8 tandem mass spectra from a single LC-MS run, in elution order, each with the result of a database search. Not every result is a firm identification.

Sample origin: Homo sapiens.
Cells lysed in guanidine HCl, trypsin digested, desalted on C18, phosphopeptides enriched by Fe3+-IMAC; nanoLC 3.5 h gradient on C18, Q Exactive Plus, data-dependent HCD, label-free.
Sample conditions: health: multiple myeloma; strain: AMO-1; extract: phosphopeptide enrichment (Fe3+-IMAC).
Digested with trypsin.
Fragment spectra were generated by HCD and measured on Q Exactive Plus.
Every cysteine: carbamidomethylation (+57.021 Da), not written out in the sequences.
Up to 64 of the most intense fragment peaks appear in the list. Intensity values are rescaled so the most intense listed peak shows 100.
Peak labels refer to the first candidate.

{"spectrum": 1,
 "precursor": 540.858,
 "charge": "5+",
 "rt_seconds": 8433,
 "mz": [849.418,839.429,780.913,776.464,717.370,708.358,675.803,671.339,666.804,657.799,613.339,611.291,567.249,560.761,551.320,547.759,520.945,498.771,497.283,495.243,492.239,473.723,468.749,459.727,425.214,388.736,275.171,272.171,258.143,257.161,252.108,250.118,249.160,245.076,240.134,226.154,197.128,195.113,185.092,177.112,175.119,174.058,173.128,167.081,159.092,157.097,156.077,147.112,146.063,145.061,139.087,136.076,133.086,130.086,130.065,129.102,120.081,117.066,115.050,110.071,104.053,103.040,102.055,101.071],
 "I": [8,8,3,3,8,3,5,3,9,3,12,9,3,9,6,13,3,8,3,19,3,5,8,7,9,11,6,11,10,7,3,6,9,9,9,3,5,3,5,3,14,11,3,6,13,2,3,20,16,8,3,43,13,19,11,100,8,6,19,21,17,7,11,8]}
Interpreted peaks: 147.112 -> y1 +K; 275.171 -> y2 +Q; 551.320 -> y4 +YI; 776.464 -> y6 +PK; 388.736 -> y6++; 115.050 -> b2 +GG; 129.102 -> y1-H2O; 130.086 -> y1-NH3; 257.161 -> y2-H2O; 258.143 -> y2-NH3; 780.913 -> y13-H3PO4++; 101.071 -> Q immonium; 102.055 -> E immonium; 110.071 -> H immonium; 136.076 -> Y immonium; 159.092 -> W immonium
Best candidate: GGSGSHNWGTVKDELTES[+79.9663]PKYIQK with an M+2 precursor
Assignment confidence: 70%
Lower-ranked matches: GGSGSHNWGTVKDELT[+79.9663]ESPKYIQK with an M+2 precursor, 10%; another sequence or form, 20%
Too few site-determining ions to place the modification firmly.
Neutral mass: 2699.254 Da (M+2 peak)

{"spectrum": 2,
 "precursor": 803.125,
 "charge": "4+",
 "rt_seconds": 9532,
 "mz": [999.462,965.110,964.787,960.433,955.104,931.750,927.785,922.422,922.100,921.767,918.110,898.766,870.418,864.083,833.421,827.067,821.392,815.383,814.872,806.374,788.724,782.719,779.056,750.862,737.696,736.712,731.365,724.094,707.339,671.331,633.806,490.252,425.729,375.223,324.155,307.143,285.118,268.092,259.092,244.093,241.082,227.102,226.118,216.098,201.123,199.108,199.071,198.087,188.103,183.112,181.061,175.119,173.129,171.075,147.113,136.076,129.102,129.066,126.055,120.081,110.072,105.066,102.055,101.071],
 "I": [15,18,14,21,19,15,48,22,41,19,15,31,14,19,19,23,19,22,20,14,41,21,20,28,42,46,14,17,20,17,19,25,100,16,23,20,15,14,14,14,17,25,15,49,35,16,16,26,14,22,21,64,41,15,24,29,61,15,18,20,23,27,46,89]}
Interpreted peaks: 175.119 -> y1 +R; 425.729 -> y7++; 490.252 -> y8++ +E; 633.806 -> y11++ +GTE; 707.339 -> y12++ +F; 750.862 -> y13++ +S; 814.872 -> y14++ +Q; 671.331 -> y17+++ +RNL; 736.712 -> y19+++ +PV; 821.392 -> y21+++ +SS[+79.9663]; 960.433 -> y25+++; 201.123 -> b2 +LS; 833.421 -> y7-NH3; 806.374 -> y14-NH3++; 183.112 -> b2-H2O; 173.129 -> a2; 101.071 -> Q immonium; 102.055 -> E immonium; 120.081 -> F immonium; 136.076 -> Y immonium
Best candidate: LSQSSQDSS[+79.9663]PVRNLQSFGTEEPAYSTRR with an M+2 precursor
Assignment confidence: 35%
Lower-ranked matches: LSQSS[+79.9663]QDSSPVRNLQSFGTEEPAYSTRR with an M+2 precursor, 20%; LSQS[+79.9663]SQDSSPVRNLQSFGTEEPAYSTRR with an M+2 precursor, 20%; LSQSSQDS[+79.9663]SPVRNLQSFGTEEPAYSTRR with an M+2 precursor, 10%; another sequence or form, 15%
Too few site-determining ions to place the modification firmly.
Neutral mass: 3208.471 Da (M+2 peak)

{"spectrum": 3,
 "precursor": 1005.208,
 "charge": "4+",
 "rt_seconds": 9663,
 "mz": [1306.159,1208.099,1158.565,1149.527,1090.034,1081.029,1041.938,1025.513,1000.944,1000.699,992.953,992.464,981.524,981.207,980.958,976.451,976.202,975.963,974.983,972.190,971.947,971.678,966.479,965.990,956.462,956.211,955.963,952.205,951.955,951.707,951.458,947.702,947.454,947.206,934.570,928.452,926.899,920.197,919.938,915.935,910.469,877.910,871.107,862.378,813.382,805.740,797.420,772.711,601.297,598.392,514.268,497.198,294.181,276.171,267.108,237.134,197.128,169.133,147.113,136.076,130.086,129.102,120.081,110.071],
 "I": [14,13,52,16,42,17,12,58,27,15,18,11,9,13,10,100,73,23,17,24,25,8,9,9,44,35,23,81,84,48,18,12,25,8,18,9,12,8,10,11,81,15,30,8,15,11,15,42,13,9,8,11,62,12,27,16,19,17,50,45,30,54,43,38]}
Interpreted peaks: 147.113 -> y1 +K; 294.181 -> y2 +F; 514.268 -> y4 +GY; 601.297 -> y5 +S; 797.420 -> y15++; 910.469 -> y17++ +PE; 974.983 -> y18++ +E; 1025.513 -> y19++ +T; 1090.034 -> y20++ +E; 1158.565 -> y21++ +H; 772.711 -> y21+++; 1208.099 -> y22++ +V; 805.740 -> y22+++; 1306.159 -> y24++ +PV; 871.107 -> y24+++; 129.102 -> y1-H2O; 130.086 -> y1-NH3; 276.171 -> y2-H2O; 965.990 -> y18-H2O++; 966.479 -> y18-NH3++; 1081.029 -> y20-H2O++; 1000.699 -> precursor-NH3++++; 169.133 -> int. PV-CO; 197.128 -> int. PV; 237.134 -> int. VH; 267.108 -> int. HE; 497.198 -> int. HETE; 110.071 -> H immonium; 120.081 -> F immonium; 136.076 -> Y immonium; 1000.944 -> precursor-NH3++++ M+1
Best candidate: QDSNRS[+79.9663]EKEAT[+79.9663]PVVHETEPESGSQPRPAVLSGYFK with an M+1 precursor
Assignment confidence: 35%
Lower-ranked matches: QDS[+79.9663]NRSEKEAT[+79.9663]PVVHETEPESGSQPRPAVLSGYFK with an M+1 precursor, 30%; QDS[+79.9663]NRS[+79.9663]EKEATPVVHETEPESGSQPRPAVLSGYFK with an M+1 precursor, 15%; another sequence or form, 20%
Too few site-determining ions to place the modification firmly.
Neutral mass: 4016.803 Da (M+1 peak)

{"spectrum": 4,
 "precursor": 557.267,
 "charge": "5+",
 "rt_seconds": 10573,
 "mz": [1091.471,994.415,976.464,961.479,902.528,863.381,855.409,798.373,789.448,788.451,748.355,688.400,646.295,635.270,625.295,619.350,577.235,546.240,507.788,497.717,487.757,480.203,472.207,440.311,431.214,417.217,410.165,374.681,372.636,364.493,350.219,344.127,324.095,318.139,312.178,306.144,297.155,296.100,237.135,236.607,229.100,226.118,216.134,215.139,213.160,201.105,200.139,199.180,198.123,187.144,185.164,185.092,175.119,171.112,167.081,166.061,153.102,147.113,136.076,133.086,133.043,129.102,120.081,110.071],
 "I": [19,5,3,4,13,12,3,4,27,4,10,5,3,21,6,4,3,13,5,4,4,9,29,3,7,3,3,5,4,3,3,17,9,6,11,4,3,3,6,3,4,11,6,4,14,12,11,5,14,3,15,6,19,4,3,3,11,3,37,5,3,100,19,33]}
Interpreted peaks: 175.119 -> y1 +R; 312.178 -> y2 +H; 472.207 -> y3 +C; 236.607 -> y3++; 635.270 -> y4 +Y; 318.139 -> y4++; 748.355 -> y5 +I; 374.681 -> y5++; 863.381 -> y6 +D; 994.415 -> y7 +M; 497.717 -> y7++; 1091.471 -> y8 +P; 546.240 -> y8++; 364.493 -> y8+++; 798.373 -> y13++; 296.100 -> b2 +KS[+79.9663]; 480.203 -> b9++; 198.123 -> b2-H3PO4; 625.295 -> b7-H3PO4; 431.214 -> b9-H3PO4++; 487.757 -> b10-H3PO4++; 167.081 -> int. PS-H2O; 185.092 -> int. PS; 187.144 -> int. LT-CO; 200.139 -> int. AK; 201.105 -> int. PM-CO; 215.139 -> int. LT; 229.100 -> int. PM; 237.135 -> int. VH; 306.144 -> int. TGF; 344.127 -> int. PMD; 350.219 -> int. VHI; 110.071 -> H immonium; 120.081 -> F immonium; 133.043 -> C(cam) immonium; 136.076 -> Y immonium
Best candidate: KS[+79.9663]PSAGDVHILTGFAKPMDIYCHR with an M+2 precursor
Assignment confidence: 65%
Lower-ranked matches: KSPS[+79.9663]AGDVHILTGFAKPMDIYCHR with an M+2 precursor, 30%
Too few site-determining ions to place the modification firmly.
Neutral mass: 2781.299 Da (M+2 peak)

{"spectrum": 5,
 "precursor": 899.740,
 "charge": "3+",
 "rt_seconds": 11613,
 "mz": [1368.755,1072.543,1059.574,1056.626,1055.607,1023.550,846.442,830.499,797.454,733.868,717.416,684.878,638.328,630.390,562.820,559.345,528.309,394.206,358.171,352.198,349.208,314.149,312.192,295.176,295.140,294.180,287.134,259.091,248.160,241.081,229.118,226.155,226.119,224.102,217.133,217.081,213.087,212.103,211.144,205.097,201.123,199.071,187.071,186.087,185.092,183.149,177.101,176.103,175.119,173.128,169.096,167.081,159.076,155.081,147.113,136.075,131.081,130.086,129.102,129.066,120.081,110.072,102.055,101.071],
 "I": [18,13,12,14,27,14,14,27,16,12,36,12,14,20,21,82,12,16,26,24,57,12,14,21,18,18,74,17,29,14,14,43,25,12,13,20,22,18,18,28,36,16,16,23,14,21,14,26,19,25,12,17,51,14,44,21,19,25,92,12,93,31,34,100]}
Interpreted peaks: 147.113 -> y1 +K; 248.160 -> y2 +T; 349.208 -> y3 +T; 559.345 -> y5 +PI; 717.416 -> y7 +SA; 830.499 -> y8 +L; 1055.607 -> y10 +PQ; 528.309 -> y10++; 733.868 -> y13++ +PFS[+79.9663]; 846.442 -> y15++ +PK; 159.076 -> b2 +TG; 287.134 -> b3 +Q; 358.171 -> b4 +A; 129.102 -> y1-H2O; 130.086 -> y1-NH3; 562.820 -> y11-H3PO4++; 1368.755 -> y13-H3PO4; 684.878 -> y13-H3PO4++; 797.454 -> y15-H3PO4++; 131.081 -> a2; 129.066 -> int. AG; 169.096 -> int. AP; 173.128 -> int. LS-CO; 183.149 -> int. PI-CO; 186.087 -> int. GQ; 201.123 -> int. LS; 211.144 -> int. PI; 226.119 -> int. PQ; 226.155 -> int. PK; 294.180 -> int. PIT-H2O; 312.192 -> int. PIT; 101.071 -> Q immonium; 120.081 -> F immonium
Best candidate: TGQAGS[+79.9663]LSGS[+79.9663]PKPFS[+79.9663]PQLSAPITTK
Assignment confidence: 35%
Lower-ranked matches: TGQAGSLS[+79.9663]GS[+79.9663]PKPFS[+79.9663]PQLSAPITTK, 35%; TGQAGS[+79.9663]LS[+79.9663]GSPKPFS[+79.9663]PQLSAPITTK, 25%
Too few site-determining ions to place the modification firmly.
Neutral mass: 2696.198 Da

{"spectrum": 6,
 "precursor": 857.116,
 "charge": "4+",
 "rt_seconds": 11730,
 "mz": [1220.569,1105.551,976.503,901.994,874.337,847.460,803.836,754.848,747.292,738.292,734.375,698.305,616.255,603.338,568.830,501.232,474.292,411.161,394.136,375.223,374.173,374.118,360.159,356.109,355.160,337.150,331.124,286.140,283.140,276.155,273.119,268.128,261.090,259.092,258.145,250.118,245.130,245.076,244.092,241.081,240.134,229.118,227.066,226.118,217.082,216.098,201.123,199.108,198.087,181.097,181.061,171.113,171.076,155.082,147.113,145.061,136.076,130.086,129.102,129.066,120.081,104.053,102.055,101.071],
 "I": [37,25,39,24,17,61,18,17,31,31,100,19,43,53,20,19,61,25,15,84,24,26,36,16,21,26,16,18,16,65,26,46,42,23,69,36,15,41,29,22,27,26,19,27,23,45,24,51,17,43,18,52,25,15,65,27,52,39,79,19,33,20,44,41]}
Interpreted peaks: 147.113 -> y1 +K; 276.155 -> y2 +E; 375.223 -> y3 +V; 474.292 -> y4 +V; 603.338 -> y5 +E; 734.375 -> y6 +M; 847.460 -> y7 +L; 976.503 -> y8 +E; 1105.551 -> y9 +E; 1220.569 -> y10 +D; 145.061 -> b2 +SG; 216.098 -> b3 +A; 273.119 -> b4 +G; 129.102 -> y1-H2O; 130.086 -> y1-NH3; 258.145 -> y2-H2O; 198.087 -> b3-H2O; 747.292 -> b15-H3PO4++; 803.836 -> b16-H3PO4++; 129.066 -> int. GA; 171.113 -> int. PT-CO; 181.097 -> int. PT-H2O; 199.108 -> int. PT; 201.123 -> int. EV-CO; 217.082 -> int. DE-CO; 227.066 -> int. DE-H2O; 229.118 -> int. EV; 241.081 -> int. EE-H2O; 244.092 -> int. QD; 245.076 -> int. DE; 245.130 -> int. LM; 259.092 -> int. EE; 261.090 -> int. ME; 268.128 -> int. PTS-H2O; 286.140 -> int. PTS; 331.124 -> int. SQD; 356.109 -> int. DEE-H2O; 360.159 -> int. MEV; 374.118 -> int. DEE; 374.173 -> int. ELM; 501.232 -> int. PTSSQ; 616.255 -> int. PTSSQD; 101.071 -> Q immonium; 102.055 -> E immonium; 104.053 -> M immonium
Best candidate: SGAGSS[+79.9663]PETKEQNS[+79.9663]ALPTSSQDEELMEVVEK with an M+1 precursor
Assignment confidence: 35%
Lower-ranked matches: SGAGSS[+79.9663]PET[+79.9663]KEQNSALPTSSQDEELMEVVEK with an M+1 precursor, 25%; SGAGS[+79.9663]S[+79.9663]PETKEQNSALPTSSQDEELMEVVEK with an M+1 precursor, 15%; SGAGSSPET[+79.9663]KEQNS[+79.9663]ALPTSSQDEELMEVVEK with an M+1 precursor, 5%; another sequence or form, 20%
Too few site-determining ions to place the modification firmly.
Neutral mass: 3424.435 Da (M+1 peak)

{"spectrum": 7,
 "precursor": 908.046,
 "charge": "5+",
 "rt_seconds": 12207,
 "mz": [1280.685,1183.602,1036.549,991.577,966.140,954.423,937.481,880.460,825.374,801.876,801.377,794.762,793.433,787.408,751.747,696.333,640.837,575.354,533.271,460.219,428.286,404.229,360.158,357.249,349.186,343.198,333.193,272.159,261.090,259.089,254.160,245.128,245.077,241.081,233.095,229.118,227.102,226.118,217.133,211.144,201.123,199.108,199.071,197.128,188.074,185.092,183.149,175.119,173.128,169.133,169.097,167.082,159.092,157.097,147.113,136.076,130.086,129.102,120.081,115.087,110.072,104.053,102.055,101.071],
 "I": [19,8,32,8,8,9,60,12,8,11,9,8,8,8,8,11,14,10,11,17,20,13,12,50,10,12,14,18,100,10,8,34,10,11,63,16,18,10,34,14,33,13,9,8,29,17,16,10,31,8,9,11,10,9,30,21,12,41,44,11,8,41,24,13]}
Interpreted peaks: 147.113 -> y1 +K; 357.249 -> y3 +PL; 428.286 -> y4 +A; 575.354 -> y5 +F; 793.433 -> y7 +SM; 880.460 -> y8 +S; 937.481 -> y9 +G; 1036.549 -> y10 +V; 640.837 -> y12++ +PF; 261.090 -> b2 +ME; 360.158 -> b3 +V; 129.102 -> y1-H2O; 130.086 -> y1-NH3; 233.095 -> a2; 157.097 -> int. VG; 167.082 -> int. PS-H2O; 169.097 -> int. AP; 169.133 -> int. VP-CO; 183.149 -> int. PL-CO; 185.092 -> int. PS; 197.128 -> int. VP; 199.108 -> int. PE-CO; 201.123 -> int. EV-CO; 211.144 -> int. PL; 217.133 -> int. PF-CO; 226.118 -> int. QP; 227.102 -> int. PE; 229.118 -> int. EV; 245.077 -> int. ED; 245.128 -> int. PF; 460.219 -> int. PSFQ; 101.071 -> Q immonium; 102.055 -> E immonium; 104.053 -> M immonium; 110.072 -> H immonium; 120.081 -> F immonium; 136.076 -> Y immonium
Best candidate: MEVEDGLGS[+79.9663]PKPEEIKDFSYVHKVPSFQPFVGSSMFAPLK with an M+2 precursor
Assignment confidence: 60%
Lower-ranked matches: MEVEDGLGSPKPEEIKDFSYVHKVPS[+79.9663]FQPFVGSSMFAPLK with an M+2 precursor, 15%; MEVEDGLGSPKPEEIKDFS[+79.9663]YVHKVPSFQPFVGSSMFAPLK with an M+2 precursor, 10%; MEVEDGLGSPKPEEIKDFSY[+79.9663]VHKVPSFQPFVGSSMFAPLK with an M+2 precursor, 5%
Too few site-determining ions to place the modification firmly.
Neutral mass: 4535.194 Da (M+2 peak)

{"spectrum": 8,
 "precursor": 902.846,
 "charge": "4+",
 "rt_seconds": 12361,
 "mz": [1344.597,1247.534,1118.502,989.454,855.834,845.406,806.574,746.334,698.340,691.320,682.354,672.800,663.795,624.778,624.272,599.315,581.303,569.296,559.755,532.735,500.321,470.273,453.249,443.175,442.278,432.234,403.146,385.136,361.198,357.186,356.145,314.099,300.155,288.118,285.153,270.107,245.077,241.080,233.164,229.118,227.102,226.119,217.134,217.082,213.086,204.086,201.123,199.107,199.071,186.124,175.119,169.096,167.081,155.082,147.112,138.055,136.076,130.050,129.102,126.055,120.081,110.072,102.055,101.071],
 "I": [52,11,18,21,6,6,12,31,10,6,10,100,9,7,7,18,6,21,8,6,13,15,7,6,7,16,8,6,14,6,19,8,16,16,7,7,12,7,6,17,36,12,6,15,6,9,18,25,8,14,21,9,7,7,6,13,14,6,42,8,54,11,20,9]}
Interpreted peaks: 175.119 -> y1 +R; 361.198 -> y2 +W; 432.234 -> y3 +A; 569.296 -> y4 +H; 285.153 -> y4++; 698.340 -> y5 +E; 845.406 -> y6 +F; 989.454 -> y8 +SG; 1118.502 -> y9 +E; 559.755 -> y9++; 1247.534 -> y10 +E; 624.272 -> y10++; 1344.597 -> y11 +P; 672.800 -> y11++; 746.334 -> y12++ +F; 186.124 -> b2 +GK; 357.186 -> b4 +GN; 470.273 -> b5 +I; 599.315 -> b6 +E; 663.795 -> y11-H2O++; 169.096 -> b2-NH3; 226.119 -> b3-NH3; 453.249 -> b5-NH3; 581.303 -> b6-H2O; 682.354 -> b7-H2O; 442.278 -> a5; 199.071 -> int. ES-H2O; 199.107 -> int. PE-CO; 201.123 -> int. DL-CO; 217.082 -> int. ES; 227.102 -> int. PE; 229.118 -> int. DL; 245.077 -> int. ED; 300.155 -> int. ADL; 356.145 -> int. PEE; 403.146 -> int. EESG; 443.175 -> int. PEES; 102.055 -> E immonium; 110.072 -> H immonium; 120.081 -> F immonium; 624.778 -> y10++ M+1
Best candidate: GKGNIETS[+79.9663]S[+79.9663]EDEDDT[+79.9663]ADLFPEESGFEHAWR
Assignment confidence: 40%
Lower-ranked matches: GKGNIET[+79.9663]S[+79.9663]S[+79.9663]EDEDDTADLFPEESGFEHAWR, 20%; GKGNIET[+79.9663]SS[+79.9663]EDEDDT[+79.9663]ADLFPEESGFEHAWR, 15%; GKGNIET[+79.9663]S[+79.9663]SEDEDDT[+79.9663]ADLFPEESGFEHAWR, 15%
Too few site-determining ions to place the modification firmly.
Neutral mass: 3607.355 Da